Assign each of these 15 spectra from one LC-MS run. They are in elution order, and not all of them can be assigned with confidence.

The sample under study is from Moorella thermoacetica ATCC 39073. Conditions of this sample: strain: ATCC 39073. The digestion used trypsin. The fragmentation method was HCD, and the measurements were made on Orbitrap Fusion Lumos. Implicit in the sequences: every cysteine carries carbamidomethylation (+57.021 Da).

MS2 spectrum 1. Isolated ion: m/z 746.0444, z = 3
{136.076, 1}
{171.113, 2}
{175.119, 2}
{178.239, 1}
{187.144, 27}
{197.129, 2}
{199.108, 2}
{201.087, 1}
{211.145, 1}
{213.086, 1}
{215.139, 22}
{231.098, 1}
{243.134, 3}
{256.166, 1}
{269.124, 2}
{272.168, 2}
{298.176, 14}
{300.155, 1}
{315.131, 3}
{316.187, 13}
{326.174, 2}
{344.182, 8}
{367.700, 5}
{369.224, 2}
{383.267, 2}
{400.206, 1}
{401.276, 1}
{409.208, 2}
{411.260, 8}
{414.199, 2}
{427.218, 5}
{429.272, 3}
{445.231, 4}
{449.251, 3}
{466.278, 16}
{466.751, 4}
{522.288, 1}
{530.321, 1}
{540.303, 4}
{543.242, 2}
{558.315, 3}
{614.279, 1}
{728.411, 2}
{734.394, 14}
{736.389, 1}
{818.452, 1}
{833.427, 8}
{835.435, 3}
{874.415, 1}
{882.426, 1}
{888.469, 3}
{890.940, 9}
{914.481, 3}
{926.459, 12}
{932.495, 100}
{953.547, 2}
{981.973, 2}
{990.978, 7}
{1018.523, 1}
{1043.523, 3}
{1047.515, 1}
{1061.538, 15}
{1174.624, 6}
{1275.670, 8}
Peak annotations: y17++ at 926.46; y16++ at 890.94; y15++ at 833.43; y18++ at 990.98; y1 at 175.12; y2 at 272.17; y18-H2O++ at 981.97; y7 at 818.45; y19++ at 1047.52; b3 at 256.17; y9 at 1018.52; y16-NH3++ at 882.43; imm Y at 136.08
Interpretation: AALEAN(deam)GARPEHAEGLVNYPR, probability 90%
Modified residues: deamidation on N6
Chemical formula: C96H150N30O32
Stretches of unproven order: G7-H12, A13-E14, G15-Y19

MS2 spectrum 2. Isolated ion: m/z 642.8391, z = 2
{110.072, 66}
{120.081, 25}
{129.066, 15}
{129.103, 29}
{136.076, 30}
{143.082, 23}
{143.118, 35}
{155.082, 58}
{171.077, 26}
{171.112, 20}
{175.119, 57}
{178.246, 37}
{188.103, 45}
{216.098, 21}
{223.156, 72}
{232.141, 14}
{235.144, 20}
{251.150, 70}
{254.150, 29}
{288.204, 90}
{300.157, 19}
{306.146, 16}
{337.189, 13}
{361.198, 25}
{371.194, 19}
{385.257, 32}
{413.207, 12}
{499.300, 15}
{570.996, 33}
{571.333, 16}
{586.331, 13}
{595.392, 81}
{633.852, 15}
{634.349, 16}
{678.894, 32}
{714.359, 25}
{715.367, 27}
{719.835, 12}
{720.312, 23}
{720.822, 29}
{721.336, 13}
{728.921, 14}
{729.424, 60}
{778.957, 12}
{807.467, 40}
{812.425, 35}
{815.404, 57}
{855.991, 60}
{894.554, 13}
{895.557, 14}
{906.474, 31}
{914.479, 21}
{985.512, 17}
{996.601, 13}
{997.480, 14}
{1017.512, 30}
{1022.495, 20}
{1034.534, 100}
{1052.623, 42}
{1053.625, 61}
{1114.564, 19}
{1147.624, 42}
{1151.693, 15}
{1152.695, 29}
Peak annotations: y8 at 1034.53; y2 at 288.20; a2 at 223.16; b2 at 251.15; imm H at 110.07; y1 at 175.12; y9 at 1147.62; y7 at 906.47; y8-NH3 at 1017.51; imm F at 120.08; b3-H2O at 361.20; y4-NH3 at 499.30; b8 at 997.48
Interpretation: HLQNFELN(deam)LR, probability 95%
Modified residues: deamidation on N8
Chemical formula: C57H89N17O17
Stretches of unproven order: N4-N8

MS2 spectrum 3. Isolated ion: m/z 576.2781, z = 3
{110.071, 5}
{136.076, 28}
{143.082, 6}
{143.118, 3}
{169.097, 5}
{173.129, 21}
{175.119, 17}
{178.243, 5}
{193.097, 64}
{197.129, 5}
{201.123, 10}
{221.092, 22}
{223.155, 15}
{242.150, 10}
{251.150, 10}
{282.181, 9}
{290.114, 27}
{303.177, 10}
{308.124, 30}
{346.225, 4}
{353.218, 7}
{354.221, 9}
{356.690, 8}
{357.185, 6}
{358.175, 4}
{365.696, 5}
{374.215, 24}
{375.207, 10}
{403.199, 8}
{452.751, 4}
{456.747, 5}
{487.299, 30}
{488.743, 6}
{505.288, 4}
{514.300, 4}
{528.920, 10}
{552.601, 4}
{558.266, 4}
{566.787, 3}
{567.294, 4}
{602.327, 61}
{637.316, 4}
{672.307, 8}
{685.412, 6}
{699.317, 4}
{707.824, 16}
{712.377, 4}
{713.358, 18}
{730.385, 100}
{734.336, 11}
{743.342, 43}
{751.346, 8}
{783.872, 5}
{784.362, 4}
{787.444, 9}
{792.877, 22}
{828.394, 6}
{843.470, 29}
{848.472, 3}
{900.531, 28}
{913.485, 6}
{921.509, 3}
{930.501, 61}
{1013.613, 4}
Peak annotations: y14++ at 743.34; y15++ at 792.88; y1 at 175.12; y13++ at 707.82; b3 at 242.15; y15+++ at 528.92; y6 at 751.35; y12++ at 672.31; b2 at 143.08; y16++ at 828.39; y15-H2O++ at 783.87; y16+++ at 552.60; y15-NH3++ at 784.36; y13-NH3++ at 699.32
Interpretation: AAVAAGAVVIDNSNNFR with a calcium ion in place of two protons (+37.947 Da); the site is not settled, probability 90%

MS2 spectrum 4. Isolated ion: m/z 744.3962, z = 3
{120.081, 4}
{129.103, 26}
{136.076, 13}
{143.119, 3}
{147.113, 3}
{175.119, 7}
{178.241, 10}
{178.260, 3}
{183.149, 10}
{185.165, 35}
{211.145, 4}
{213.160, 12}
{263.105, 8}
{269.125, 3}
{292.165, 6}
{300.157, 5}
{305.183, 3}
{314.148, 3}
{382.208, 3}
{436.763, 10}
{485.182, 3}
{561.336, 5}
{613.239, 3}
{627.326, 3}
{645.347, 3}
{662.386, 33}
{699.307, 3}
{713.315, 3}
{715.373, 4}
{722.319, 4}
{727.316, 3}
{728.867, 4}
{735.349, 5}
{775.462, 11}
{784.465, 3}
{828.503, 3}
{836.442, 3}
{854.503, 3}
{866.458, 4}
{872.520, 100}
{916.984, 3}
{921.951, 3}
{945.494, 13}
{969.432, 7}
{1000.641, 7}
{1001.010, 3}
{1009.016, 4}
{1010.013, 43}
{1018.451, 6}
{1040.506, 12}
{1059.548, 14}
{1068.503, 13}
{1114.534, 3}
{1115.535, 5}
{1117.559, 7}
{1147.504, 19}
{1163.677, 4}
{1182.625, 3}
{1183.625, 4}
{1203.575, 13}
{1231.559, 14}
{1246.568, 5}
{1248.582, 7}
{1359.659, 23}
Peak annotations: -
Interpretation: none found

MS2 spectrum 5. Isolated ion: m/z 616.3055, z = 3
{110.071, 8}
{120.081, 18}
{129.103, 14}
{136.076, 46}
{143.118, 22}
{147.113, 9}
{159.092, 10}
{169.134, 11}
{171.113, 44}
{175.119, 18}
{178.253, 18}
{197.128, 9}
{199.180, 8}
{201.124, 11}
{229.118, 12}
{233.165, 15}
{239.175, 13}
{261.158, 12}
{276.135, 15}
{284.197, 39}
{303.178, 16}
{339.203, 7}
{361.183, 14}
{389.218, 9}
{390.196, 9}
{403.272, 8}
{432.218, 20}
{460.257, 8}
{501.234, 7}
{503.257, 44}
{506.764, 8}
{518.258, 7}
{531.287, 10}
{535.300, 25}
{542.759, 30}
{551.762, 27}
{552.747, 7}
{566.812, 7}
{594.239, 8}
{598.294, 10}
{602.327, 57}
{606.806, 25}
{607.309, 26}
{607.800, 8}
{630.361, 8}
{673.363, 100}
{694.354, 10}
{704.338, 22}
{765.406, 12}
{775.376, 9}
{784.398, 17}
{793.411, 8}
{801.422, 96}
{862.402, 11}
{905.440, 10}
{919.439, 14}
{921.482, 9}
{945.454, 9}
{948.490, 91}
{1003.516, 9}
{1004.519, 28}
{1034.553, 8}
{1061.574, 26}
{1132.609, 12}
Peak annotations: imm Y at 136.08; y5 at 704.34; imm F at 120.08; y1-H2O at 129.10; b7 at 765.41; y7 at 862.40; imm W at 159.09; y1 at 147.11; y6 at 775.38; y3 at 390.20; imm H at 110.07; y4-NH3 at 501.23; y4 at 518.26
Interpretation: FPHLVGNYGSAWQNQ(deam)K, probability 40% / FPHLVGNYGSAWQN(deam)QK, probability 35% / FPHLVGNYGSAWQ(deam)NQK, probability 15%

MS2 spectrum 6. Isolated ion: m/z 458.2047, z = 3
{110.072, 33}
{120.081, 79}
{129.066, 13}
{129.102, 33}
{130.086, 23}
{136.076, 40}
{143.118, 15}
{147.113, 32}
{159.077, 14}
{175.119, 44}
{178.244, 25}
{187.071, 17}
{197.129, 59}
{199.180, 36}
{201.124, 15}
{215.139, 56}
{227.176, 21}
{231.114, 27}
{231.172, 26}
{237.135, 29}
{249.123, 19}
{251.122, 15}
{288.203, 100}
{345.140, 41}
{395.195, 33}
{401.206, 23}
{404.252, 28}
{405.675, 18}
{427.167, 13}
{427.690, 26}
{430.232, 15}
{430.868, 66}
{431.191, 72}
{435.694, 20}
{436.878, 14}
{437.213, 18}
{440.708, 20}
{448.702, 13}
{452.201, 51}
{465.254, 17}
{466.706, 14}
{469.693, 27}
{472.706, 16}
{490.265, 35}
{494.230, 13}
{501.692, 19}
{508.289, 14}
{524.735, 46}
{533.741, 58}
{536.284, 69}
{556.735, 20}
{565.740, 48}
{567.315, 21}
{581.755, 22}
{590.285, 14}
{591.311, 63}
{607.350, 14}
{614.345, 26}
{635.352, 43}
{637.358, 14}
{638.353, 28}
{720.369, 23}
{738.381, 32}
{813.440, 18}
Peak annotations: y10-CH4SO++ at 533.74; a2 at 215.14; precursor-H2O+++ at 452.20; y10++ at 565.74; y1-H2O at 129.10; y1 at 147.11; y1-NH3 at 130.09; y8-CH4SO++ at 440.71; y10-H2O++ at 556.74; y8++ at 472.71; y4-CH4SO at 430.23; b6-H2O at 637.36; y4 at 494.23
Interpretation: EIGELIADAM(ox)EK + a calcium ion in place of two protons (+37.947 Da) (site open), probability 30%

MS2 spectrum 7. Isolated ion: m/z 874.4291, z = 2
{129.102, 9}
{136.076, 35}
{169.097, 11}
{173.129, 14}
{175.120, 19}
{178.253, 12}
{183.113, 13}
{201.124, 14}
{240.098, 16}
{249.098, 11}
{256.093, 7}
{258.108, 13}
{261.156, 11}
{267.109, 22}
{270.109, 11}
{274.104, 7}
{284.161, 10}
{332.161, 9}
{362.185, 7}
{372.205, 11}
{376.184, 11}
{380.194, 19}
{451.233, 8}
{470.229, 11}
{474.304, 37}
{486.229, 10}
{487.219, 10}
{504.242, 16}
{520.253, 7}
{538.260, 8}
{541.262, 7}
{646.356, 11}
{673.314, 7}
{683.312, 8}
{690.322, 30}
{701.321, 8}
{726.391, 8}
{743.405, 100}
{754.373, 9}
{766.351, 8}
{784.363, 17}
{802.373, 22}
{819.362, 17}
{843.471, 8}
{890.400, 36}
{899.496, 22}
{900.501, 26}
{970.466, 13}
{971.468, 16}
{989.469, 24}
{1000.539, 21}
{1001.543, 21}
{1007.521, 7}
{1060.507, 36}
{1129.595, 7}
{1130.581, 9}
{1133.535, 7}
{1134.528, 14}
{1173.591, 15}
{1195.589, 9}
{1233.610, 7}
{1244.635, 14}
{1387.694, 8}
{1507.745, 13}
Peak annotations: y7 at 890.40; y9 at 1060.51; y5 at 690.32; y8 at 989.47; y6 at 819.36; y8-H2O at 971.47; y4 at 504.24; y10 at 1173.59; a2 at 173.13; b2 at 201.12; b2-H2O at 183.11; y2 at 261.16; y3 at 376.18; y4-H2O at 486.23; y4-NH3 at 487.22; b3-H2O at 284.16; y1-H2O at 129.10; internal N(deam)SA at 274.10; internal N(deam)SA-H2O at 256.09
Interpretation: VTTN(deam)SALAVAEWQDNK, probability 95%
Modified residues: deamidation on N4
Chemical formula: C75H118N20O28
Stretches of unproven order: V1-T2, T3-A6, N15-K16

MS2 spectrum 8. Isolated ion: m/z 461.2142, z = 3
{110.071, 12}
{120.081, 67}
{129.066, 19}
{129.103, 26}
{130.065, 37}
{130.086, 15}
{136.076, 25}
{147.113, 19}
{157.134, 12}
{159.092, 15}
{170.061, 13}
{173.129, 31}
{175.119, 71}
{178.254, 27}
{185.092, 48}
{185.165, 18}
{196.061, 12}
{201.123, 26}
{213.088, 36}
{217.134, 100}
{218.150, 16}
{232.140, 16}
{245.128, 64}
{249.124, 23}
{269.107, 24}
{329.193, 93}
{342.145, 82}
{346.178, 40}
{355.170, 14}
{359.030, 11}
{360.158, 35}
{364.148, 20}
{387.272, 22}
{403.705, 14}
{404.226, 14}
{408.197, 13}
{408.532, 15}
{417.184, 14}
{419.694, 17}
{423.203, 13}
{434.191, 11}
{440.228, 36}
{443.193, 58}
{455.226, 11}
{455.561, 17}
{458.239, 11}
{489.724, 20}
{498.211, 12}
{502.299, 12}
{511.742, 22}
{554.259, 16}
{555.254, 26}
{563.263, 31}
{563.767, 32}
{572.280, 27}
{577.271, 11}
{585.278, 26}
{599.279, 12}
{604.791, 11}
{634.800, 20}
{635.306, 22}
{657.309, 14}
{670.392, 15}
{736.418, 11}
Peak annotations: internal PF-CO at 217.13; y3 at 329.19; b3-H2O at 342.15; y1 at 175.12; imm F at 120.08; internal PF at 245.13; b4-H2O at 443.19; a2 at 185.09; internal PFT at 346.18; y4-H2O at 440.23; b2 at 213.09; b3 at 360.16; y5 at 572.28; y5-NH3 at 555.25; y10++ at 585.28; internal FT at 249.12; y9++ at 511.74; y2 at 232.14; y4 at 458.24
Interpretation: DPFTDVINEPGR with a sodium ion in place of a proton (+21.982 Da); the site is not settled, probability 90%

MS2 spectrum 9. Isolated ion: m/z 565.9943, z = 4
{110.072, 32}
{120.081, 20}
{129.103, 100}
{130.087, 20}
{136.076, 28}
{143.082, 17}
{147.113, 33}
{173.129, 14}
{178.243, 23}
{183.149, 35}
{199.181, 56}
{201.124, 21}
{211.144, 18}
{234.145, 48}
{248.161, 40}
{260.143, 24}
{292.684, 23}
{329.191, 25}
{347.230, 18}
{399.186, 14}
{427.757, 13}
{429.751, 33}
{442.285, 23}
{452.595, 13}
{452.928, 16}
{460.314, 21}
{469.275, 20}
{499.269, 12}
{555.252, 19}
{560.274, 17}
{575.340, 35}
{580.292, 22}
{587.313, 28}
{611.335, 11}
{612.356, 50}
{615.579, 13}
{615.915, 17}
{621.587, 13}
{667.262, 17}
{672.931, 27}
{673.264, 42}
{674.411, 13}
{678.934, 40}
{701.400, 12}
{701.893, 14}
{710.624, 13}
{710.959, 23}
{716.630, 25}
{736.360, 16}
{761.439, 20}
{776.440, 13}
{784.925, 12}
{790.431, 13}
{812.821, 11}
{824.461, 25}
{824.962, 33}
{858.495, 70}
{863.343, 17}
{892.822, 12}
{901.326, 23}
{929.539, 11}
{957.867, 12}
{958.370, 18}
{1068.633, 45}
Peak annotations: y1-H2O at 129.10; a2 at 199.18; y2 at 234.15; y17+++ at 678.93; y1 at 147.11; imm H at 110.07; imm Y at 136.08; y18+++ at 716.63; imm F at 120.08; y1-NH3 at 130.09; y14++ at 863.34; y15+++ at 621.59; y13++ at 812.82
Interpretation: IIGDHTDMYAQGYFVYDSK with a calcium ion in place of two protons (+37.947 Da); the site is not settled, probability 40%

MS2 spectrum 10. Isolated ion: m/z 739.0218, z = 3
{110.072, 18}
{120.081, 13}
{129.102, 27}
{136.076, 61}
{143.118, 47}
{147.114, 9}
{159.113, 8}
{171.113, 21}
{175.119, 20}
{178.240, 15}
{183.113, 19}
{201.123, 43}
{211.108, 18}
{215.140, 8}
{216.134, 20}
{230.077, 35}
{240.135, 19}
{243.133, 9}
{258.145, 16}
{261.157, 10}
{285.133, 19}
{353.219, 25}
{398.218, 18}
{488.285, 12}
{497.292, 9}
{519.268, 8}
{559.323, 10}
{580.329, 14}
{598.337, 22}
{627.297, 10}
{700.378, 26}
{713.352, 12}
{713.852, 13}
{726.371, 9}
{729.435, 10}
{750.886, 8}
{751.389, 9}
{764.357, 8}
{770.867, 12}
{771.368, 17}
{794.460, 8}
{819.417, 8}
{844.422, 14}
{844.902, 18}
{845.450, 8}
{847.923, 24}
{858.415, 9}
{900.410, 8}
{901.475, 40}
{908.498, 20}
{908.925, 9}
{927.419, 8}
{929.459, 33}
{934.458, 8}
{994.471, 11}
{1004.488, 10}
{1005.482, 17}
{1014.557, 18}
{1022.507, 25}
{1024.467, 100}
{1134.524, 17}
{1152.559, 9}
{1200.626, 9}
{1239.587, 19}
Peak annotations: y8 at 1024.47; imm Y at 136.08; a2 at 201.12; y1 at 175.12; y10 at 1239.59; b2-H2O at 211.11; y13++ M+1 at 771.37; a3 at 258.15; imm F at 120.08; y12++ M+1 at 713.85; y12++ at 713.35; y13++ at 770.87; y9 at 1152.56; b13++ at 726.37; y15++ at 908.93; y15-NH3++ at 900.41; y4 at 519.27; y7 at 927.42; y6 at 764.36
Interpretation: EVGIEFN(deam)SVSKPYNMTGWR, probability 95%
Modified residues: deamidation on N7
Chemical formula: C99H147N25O31S
Stretches of unproven order: E1-I4, E5-F6, S8-V9, N14-M15, T16-W18

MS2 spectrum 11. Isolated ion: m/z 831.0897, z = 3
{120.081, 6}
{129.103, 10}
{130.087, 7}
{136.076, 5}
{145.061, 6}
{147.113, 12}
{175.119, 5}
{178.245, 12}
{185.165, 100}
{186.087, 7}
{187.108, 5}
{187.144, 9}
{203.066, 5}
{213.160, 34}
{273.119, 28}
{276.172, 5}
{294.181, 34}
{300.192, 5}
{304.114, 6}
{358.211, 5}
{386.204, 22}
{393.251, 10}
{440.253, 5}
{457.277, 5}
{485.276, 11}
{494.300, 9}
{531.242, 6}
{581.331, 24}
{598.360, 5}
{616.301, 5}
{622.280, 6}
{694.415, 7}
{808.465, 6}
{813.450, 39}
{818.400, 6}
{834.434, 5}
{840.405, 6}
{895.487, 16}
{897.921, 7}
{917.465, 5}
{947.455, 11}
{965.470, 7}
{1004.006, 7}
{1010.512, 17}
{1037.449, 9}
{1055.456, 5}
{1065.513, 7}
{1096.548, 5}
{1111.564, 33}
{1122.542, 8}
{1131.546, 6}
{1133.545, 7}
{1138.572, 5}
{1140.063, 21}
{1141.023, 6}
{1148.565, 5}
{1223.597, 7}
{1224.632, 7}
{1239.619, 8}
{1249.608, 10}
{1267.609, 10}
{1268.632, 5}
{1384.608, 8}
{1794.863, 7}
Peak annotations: -
Interpretation: no peptide assigned

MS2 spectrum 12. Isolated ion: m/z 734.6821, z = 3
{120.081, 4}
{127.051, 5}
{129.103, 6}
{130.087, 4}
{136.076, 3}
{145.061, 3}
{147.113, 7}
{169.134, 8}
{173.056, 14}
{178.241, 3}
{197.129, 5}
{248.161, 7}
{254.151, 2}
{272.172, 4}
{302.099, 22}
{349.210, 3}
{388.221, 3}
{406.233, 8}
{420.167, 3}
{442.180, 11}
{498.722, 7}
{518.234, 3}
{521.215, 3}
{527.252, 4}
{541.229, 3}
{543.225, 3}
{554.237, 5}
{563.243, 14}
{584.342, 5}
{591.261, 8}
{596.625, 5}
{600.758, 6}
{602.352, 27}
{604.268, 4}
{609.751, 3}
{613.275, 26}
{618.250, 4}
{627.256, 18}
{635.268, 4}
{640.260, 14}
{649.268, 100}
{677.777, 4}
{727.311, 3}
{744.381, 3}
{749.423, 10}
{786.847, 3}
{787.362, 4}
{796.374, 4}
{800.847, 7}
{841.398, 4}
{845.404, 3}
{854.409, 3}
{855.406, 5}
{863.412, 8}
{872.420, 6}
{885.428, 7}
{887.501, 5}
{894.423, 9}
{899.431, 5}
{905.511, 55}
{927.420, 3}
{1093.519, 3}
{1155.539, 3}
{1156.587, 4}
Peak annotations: y9 at 905.51; y6 at 602.35; b3 at 302.10; b2 at 173.06; y7 at 749.42; y17++ at 894.42; y4 at 406.23; y1 at 147.11; y17-H2O++ at 885.43; y2 at 248.16; y1-H2O at 129.10; y6-H2O at 584.34; y9-H2O at 887.50; y1-NH3 at 130.09; imm F at 120.08; y15++ at 796.37; y15-H2O++ at 787.36; a2 at 145.06; y11 at 1155.54; y4-H2O at 388.22; y3 at 349.21; internal PVG at 254.15
Interpretation: GDELPVSTFTPDGVFPVGTTK + a calcium ion in place of two protons (+37.947 Da) (site open), probability 90%

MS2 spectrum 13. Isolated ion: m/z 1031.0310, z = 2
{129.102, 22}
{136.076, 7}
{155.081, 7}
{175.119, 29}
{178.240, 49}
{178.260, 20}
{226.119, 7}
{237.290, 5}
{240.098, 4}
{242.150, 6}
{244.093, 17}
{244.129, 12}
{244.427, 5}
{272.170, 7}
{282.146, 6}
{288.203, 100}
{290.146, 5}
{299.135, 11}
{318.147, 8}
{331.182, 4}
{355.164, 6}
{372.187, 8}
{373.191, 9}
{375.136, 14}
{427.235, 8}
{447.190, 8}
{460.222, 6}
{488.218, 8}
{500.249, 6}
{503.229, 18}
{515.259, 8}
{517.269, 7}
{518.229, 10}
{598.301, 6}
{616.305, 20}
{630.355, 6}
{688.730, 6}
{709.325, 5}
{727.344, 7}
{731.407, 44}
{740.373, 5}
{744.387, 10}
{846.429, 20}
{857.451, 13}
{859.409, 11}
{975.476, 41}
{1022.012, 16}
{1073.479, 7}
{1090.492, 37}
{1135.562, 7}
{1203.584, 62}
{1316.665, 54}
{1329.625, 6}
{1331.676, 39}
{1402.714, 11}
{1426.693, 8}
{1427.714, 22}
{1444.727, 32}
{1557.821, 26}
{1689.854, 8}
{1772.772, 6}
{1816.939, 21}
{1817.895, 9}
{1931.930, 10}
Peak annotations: y2 at 288.20; y10 at 1203.58; y11 at 1316.67; y6 at 731.41; y8 at 975.48; y9 at 1090.49; y12 at 1444.73; y1 at 175.12; y13 at 1557.82; y12-NH3 at 1427.71; y7 at 846.43; b6 at 616.31; b5 at 503.23; internal N(deam)GA at 244.09; precursor-NH3++ at 1022.01; b8 at 857.45; b2 at 244.13; y17 at 1931.93; internal MLQ at 373.19; b4 at 372.19; y12-H2O at 1426.69; y9-NH3 at 1073.48; y4 at 517.27; b2-H2O at 226.12; b7-NH3 at 727.34; y5 at 630.36; internal LQ at 242.15; b12 at 1329.63; y4-NH3 at 500.25; b4-NH3 at 355.16; b6-H2O at 598.30
Interpretation: KN(deam)GAMLQIIDEDTLNDLR isolated at M+1, probability 90%
Modified residues: deamidation on N2
Chemical formula: C86H146N24O32S
Stretches of unproven order: G3-A4, N15-D16

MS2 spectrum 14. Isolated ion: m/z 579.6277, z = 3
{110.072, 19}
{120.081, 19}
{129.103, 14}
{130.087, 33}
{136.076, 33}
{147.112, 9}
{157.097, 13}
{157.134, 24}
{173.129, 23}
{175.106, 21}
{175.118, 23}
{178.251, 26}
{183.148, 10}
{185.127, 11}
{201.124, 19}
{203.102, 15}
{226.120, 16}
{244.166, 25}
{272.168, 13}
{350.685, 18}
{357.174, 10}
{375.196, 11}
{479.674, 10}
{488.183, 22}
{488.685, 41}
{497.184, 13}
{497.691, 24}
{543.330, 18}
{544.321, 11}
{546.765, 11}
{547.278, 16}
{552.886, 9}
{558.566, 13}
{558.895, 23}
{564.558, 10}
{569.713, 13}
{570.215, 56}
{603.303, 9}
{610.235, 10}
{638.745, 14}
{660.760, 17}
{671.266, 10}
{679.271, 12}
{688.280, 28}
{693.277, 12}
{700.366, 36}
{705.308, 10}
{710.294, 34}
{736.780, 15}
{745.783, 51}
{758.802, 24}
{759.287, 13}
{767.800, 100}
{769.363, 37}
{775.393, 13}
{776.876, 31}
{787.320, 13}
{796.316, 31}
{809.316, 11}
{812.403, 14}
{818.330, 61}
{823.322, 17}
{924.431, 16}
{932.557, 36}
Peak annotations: y6 at 700.37; y14++ at 776.88; a2 at 157.13; y1 at 175.12; y6++ at 350.69; b9 at 924.43; y15++ at 812.40; b2 at 185.13; y5 at 603.30
Interpretation: LATDDVSSLLPALEDR with a sodium ion in place of a proton (+21.982 Da); the site is not settled, probability 40%

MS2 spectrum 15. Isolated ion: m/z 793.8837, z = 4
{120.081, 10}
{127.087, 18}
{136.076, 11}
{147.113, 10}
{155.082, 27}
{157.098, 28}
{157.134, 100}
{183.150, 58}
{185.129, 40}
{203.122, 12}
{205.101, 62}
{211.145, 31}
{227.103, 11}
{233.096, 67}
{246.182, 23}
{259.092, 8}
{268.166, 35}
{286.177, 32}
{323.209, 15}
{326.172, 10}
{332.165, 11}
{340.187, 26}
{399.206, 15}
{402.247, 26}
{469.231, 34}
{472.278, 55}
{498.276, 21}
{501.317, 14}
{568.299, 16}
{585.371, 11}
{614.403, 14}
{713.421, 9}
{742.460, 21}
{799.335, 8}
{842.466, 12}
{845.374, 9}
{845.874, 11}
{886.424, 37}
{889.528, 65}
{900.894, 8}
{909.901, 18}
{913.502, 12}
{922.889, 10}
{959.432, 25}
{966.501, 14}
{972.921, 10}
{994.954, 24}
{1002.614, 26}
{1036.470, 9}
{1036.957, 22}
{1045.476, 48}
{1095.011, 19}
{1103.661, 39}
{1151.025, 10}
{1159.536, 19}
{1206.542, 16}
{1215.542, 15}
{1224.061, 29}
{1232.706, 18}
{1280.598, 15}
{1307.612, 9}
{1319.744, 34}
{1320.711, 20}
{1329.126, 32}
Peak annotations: a2 at 157.13; internal TM at 233.10; internal TM-CO at 205.10; internal PL-CO at 183.15; y4 at 472.28; y18++ at 1045.48; b2 at 185.13; b3-H2O at 268.17; internal PLEE at 469.23; b3 at 286.18; y23++ at 1329.13; internal PL at 211.15; y21++ at 1224.06; internal PLE at 340.19; y16++ at 959.43; y17++ at 994.95; y2 at 246.18; y18-NH3++ at 1036.96; b5-H2O at 498.28; y19++ at 1095.01; y20++ at 1159.54; y15++ at 909.90; internal PLEEV at 568.30; b4-H2O at 399.21; y22++ at 1280.60; y21-NH3++ at 1215.54; b9-H2O at 966.50; y8 at 913.50; y7 at 842.47; internal TMV at 332.17; y14++ M+1 at 845.87; internal PE at 227.10; imm Y at 136.08; imm F at 120.08; y1 at 147.11; internal PEV at 326.17; y20-NH3++ at 1151.03; y18-H2O++ at 1036.47; y14++ at 845.37; y6 at 713.42; y15-H2O++ at 900.89; internal EE at 259.09
Interpretation: ALTMVPLEEVTAVEEANYNFAEQLPEVK, carrying a calcium ion in place of two protons (+37.947 Da) at an undetermined site, probability 90%